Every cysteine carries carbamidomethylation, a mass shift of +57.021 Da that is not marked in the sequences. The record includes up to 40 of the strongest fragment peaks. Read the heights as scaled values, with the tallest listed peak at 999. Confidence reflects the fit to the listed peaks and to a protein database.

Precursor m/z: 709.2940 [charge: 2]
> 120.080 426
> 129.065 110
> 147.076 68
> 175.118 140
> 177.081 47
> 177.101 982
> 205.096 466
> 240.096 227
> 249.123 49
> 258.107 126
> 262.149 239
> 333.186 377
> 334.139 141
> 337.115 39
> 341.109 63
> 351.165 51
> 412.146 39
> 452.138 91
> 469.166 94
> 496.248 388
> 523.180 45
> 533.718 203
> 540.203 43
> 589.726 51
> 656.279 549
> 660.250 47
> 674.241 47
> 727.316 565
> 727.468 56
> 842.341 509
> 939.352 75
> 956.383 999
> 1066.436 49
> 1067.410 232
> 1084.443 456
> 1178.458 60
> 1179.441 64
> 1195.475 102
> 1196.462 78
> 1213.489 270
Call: GFEQNDACYASR
Confidence: very strong
Could also be: none
Theoretical neutral mass: 1416.5728 Da; Error: +0.4 ppm; Intensity explained: 88%; Bonds covered: 10 of 11; Neutral mass: 1416.573 Da; Order not fixed by the main ion series: G1-F2
Fragment assignments:
120.080 imm(F)
175.118 y1
177.101 a2
205.096 b2
240.096 int EQ-H2O
258.107 int EQ
262.149 y2
333.186 y3
334.139 b3
496.248 y4
533.718 y9-H2O++
656.279 y5
674.241 b6-NH3
727.316 y6
842.341 y7
939.352 y8-NH3
956.383 y8
1066.436 y9-H2O
1067.410 y9-NH3
1084.443 y9
1195.475 y10-H2O
1196.462 y10-NH3
1213.489 y10

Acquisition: Sample from Caenorhabditis elegans. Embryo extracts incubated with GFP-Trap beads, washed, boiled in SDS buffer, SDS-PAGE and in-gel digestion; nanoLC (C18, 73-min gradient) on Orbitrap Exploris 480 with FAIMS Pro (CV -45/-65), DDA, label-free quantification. The sample: material: embryos; treatment: heat stress (26 °C); extract: GFP-Trap immunoprecipitation. Peptides were generated by digestion with trypsin. Setup: Orbitrap Exploris 480, HCD.